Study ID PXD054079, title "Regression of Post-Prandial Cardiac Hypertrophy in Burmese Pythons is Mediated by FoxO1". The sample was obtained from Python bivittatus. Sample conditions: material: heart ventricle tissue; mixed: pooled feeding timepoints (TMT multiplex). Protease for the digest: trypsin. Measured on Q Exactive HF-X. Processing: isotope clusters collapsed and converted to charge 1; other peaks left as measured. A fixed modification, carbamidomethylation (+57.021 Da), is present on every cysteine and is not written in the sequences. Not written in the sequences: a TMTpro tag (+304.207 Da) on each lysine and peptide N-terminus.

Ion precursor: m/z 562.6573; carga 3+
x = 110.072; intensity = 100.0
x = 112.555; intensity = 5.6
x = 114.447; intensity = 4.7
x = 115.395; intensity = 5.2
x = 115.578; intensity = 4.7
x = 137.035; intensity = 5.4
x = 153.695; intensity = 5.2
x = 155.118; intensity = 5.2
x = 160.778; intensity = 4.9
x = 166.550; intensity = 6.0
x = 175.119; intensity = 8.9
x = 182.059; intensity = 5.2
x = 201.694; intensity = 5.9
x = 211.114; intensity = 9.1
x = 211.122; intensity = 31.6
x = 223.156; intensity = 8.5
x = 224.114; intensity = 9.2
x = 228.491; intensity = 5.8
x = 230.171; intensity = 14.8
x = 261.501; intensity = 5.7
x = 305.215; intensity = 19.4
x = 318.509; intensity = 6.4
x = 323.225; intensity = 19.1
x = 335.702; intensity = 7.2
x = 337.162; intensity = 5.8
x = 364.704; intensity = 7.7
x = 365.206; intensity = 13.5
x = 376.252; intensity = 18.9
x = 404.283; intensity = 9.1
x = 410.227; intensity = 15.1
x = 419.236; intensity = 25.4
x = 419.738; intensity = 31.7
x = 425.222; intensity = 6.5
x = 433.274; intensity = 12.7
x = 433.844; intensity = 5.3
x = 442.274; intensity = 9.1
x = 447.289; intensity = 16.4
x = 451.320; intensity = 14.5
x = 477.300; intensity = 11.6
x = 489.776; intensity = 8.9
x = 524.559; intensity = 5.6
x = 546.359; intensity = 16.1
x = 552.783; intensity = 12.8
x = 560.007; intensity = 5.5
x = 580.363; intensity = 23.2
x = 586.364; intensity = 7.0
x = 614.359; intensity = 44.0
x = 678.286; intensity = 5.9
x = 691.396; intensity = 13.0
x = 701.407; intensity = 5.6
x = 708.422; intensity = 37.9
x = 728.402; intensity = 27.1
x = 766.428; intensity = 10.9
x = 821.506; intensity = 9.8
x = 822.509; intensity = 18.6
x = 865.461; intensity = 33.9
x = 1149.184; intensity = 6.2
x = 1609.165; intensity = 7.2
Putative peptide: ATHNHLQEK
Conf.: 99%
PTMs: only the fixed ones | Monoisotopic mass: 1684.9506 Da | Precursor error: -0.3 ppm | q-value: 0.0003 | Protein match: YLP motif-containing protein 1 (YLPM1, A0A9F2NBA4) | Position in protein: 381-389 | Organism: Python bivittatus | Measured neutral mass: 1684.950 Da | Order not shown by the fragments: none
Ions assigned:
110.07	H immonium
305.22	cleaved tag
364.70	b4++
376.25	b1+
451.32	y1+
477.30	b2+
489.78	b6++
580.36	y2+
586.36	a3+
614.36	b3+
691.40	y3-NH3+
708.42	y3+
728.40	b4+
821.51	y4+
865.46	b5+